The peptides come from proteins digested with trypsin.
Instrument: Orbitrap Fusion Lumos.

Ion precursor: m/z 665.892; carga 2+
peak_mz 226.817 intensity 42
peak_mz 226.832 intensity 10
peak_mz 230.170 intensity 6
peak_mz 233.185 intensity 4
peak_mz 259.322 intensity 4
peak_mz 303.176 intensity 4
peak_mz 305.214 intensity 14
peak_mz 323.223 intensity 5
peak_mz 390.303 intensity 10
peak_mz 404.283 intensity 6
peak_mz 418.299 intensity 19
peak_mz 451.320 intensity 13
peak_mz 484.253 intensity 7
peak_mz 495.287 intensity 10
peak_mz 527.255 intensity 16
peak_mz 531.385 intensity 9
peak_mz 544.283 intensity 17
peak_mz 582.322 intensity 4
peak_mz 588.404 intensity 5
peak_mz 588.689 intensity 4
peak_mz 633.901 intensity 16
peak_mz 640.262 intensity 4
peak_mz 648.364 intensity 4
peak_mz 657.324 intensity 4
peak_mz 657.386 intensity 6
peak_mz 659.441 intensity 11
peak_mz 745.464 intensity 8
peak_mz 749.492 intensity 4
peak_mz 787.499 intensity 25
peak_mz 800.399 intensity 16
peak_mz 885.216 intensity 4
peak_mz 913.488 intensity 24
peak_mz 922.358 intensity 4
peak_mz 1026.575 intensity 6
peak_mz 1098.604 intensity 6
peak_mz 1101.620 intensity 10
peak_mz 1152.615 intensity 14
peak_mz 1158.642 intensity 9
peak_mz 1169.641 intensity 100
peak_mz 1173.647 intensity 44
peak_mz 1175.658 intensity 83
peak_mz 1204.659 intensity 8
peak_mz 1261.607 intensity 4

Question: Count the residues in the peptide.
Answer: Number of residues: 10.

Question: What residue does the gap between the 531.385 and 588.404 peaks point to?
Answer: The match is glycine (G): gap 57.019, residue mass 57.021.

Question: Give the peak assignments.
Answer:
y2: 303.176
tag ion: 305.214
a1: 390.303
b1: 418.299
y5-17: 527.255
b2: 531.385
y5: 544.283
b3: 588.404
parent-17^2+: 657.386
b4: 659.441
b5: 787.499
y8: 800.399
y9: 913.488

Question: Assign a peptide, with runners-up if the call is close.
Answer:
- [TMTpro]-LLGAQPGSQR [0.99]

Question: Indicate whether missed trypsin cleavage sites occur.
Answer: Count: 0.